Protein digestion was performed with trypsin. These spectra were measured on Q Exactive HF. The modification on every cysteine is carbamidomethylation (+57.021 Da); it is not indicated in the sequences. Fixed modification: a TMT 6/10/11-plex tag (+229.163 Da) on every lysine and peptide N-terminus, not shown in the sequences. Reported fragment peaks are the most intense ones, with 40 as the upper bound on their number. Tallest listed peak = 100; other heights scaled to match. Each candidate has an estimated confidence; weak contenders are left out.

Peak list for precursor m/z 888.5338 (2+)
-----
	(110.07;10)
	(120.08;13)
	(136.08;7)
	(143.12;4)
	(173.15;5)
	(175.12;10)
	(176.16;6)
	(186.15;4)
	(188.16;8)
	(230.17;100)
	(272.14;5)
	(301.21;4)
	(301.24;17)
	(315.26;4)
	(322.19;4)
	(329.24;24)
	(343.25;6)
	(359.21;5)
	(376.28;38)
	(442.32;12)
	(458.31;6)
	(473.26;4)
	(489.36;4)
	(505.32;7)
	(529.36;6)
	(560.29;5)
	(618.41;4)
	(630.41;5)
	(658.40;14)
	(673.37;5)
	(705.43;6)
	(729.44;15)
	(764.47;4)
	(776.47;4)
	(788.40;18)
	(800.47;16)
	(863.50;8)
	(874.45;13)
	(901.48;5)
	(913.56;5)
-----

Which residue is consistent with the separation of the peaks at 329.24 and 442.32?
Gap: 113.08 | Match: leucine or isoleucine (L/I) | Residue mass: 113.08

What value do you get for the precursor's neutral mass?
1775.053 Da, the result of (m/z minus 1.00728) times 2.

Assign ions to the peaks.
y1 +K 376.28; y2 +E 505.32; y3 +L 618.41; y4 +S 705.43; y5 +A 776.47; y6 +S 863.50; b1 +V 329.24; b2 +L 442.32; b3 +S 529.36; b4 +E 658.40; b5 +A 729.44; b6 +A 800.47; b7 +I 913.56; a1 301.24; a4 630.41; intact tag 230.17

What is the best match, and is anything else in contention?
* VLSEAAISASLEK (0.99)
Likely also present: ENSIDILSSTIK (2+), giving b2 473.26; y2 489.36; b3 560.29; b4 673.37; y5 764.47; b5 788.40; b6 901.48